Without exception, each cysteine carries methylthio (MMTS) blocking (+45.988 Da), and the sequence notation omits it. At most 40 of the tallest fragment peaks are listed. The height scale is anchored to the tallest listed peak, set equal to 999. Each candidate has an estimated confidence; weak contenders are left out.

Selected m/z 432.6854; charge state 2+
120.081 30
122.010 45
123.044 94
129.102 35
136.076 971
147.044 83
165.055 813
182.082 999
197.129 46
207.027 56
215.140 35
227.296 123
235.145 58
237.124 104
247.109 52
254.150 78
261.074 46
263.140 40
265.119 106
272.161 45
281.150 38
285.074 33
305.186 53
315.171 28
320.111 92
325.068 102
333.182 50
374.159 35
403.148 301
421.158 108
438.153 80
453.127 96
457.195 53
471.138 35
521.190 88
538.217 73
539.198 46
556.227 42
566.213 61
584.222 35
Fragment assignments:
122.010	a_1
136.076	imm(Y)
182.082	y_1
197.129	internal LT-18
207.027	b_2
215.140	internal LT
237.124	internal TY-28
247.109	internal TY-18
254.150	internal GLT-18
263.140	y_2-18
265.119	internal TY
272.161	internal GLT
281.150	y_2
320.111	b_3
403.148	b_4-18
421.158	b_4
556.227	a_5
566.213	b_5-18
584.222	b_5
Peptide: CGLTYVY
Chance of being right: 98%
Alternative assignments: none
Formula: C39H57N7O11S2
Monoisotopic mass: 863.3557 Da
Mass error: +0.6 ppm
Share of listed intensity explained: 61%
Backbone bonds with an ion: 5 of 6
Measured neutral mass: 863.356 Da
Specificity: one end was not made by the enzyme
Order not fixed by the main ion series: C1-G2

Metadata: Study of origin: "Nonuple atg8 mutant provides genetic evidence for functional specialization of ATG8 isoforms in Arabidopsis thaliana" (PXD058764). Species: Arabidopsis thaliana. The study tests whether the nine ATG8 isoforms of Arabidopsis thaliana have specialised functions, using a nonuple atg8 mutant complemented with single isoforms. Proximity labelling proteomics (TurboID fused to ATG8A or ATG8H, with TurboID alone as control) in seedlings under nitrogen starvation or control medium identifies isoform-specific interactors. Conditions of this sample: strain: Col-0; material: seedlings, 7-day-old; extract: streptavidin pull-down of biotinylated proteins, on-bead trypsin digest. Proteins were proteolysed with trypsin. Recorded with HCD fragmentation (instrument: Orbitrap Exploris 480).